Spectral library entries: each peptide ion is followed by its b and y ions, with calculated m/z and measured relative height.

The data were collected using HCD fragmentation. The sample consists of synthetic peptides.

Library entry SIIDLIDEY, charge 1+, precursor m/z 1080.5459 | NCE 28
182.081 1 y1
201.123 26 b2
311.124 2 y2
314.207 13 b3
426.151 5 y3
429.234 100 b4
539.235 5 y4
542.318 90 b5
652.319 4 y5
655.403 17 b6
767.346 1 y6
770.429 10 b7
880.430 2 y7
899.472 8 b8

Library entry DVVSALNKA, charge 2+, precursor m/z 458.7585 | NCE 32
215.103 100 b2
218.150 20 y2
314.171 11 b3
332.193 38 y3
351.711 2 y7^2
401.203 3 b4
445.277 16 y4
516.314 27 y5
585.324 6 b6
603.346 81 y6
702.414 63 y7

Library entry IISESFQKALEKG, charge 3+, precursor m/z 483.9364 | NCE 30
204.134 25 y2
227.175 41 b2
259.153 16 y5^2
314.207 13 b3
333.177 8 y3
446.261 4 y4
460.764 6 y8^2
504.280 26 y9^2
517.298 71 y5
568.801 78 y10^2
612.317 100 y11^2
645.393 17 y6
668.859 28 y12^2
773.452 23 y7
920.520 35 y8
933.504 3 b8
1004.541 2 b9
1007.552 14 y9

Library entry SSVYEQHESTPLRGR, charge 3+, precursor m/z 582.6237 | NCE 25
175.071 15 b2
274.140 12 b3
299.693 2 y5^2
350.217 2 y6^2
393.733 9 y7^2
437.203 4 b4
458.254 9 y8^2
526.783 26 y9^2
566.246 2 b5
590.813 35 y10^2
655.334 53 y11^2
736.866 100 y12^2
786.400 29 y13^2
829.916 4 y14^2
831.363 1 b7
960.406 1 b8

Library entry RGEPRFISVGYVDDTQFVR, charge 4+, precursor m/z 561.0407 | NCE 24
175.119 10 y1
274.187 5 y2
421.256 20 y3
490.246 5 y8^2
521.793 5 b9^2
549.314 25 y4
550.304 55 b10^2
564.950 5 b15^3
631.836 100 b11^2
650.362 10 y5
681.370 25 b12^2
738.883 10 b13^2
765.389 10 y6
796.397 15 b14^2
880.416 20 y7

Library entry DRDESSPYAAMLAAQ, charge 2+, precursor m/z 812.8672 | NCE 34
147.076 100 y1
218.114 58 y2
272.135 1 b2
289.151 10 y3
387.162 2 b3
394.164 14 b7^2
402.235 7 y4
475.696 18 b8^2
511.215 75 b9^2
516.205 8 b4
546.733 68 b10^2
612.253 10 b11^2
690.269 16 b6
950.385 19 b8
1021.422 23 b9
1092.459 76 b10
1223.500 45 b11
1336.584 9 b12
1407.621 11 b13

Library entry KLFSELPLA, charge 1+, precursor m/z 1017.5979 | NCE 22
300.192 3 y3
413.276 1 y4
476.287 1 b4
605.329 8 b5
718.413 100 b6
776.419 2 y7
815.466 4 b7
889.503 1 y8
928.550 17 b8

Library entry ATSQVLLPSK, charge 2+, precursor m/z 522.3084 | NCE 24
147.113 5 y1
173.092 36 b2
234.145 5 y2
331.198 100 y3
388.183 10 b4
392.750 5 y7^2
436.266 36 y8^2
444.282 52 y4
486.790 11 y9^2
487.251 17 b5
557.366 61 y5
600.335 19 b6
656.434 60 y6
713.419 22 b7
784.493 21 y7
810.472 1 b8
871.525 80 y8
897.504 2 b9
972.572 3 y9

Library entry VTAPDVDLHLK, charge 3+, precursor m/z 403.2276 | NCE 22
147.113 2 y1
201.123 11 b2
255.674 2 y4^2
260.197 2 y2
362.721 3 y6^2
420.235 1 y7^2
468.761 100 y8^2
484.240 2 b5
504.280 41 y9^2
510.340 3 y4
554.803 8 y10^2
625.367 6 y5
724.435 4 y6
839.462 7 y7
936.515 8 y8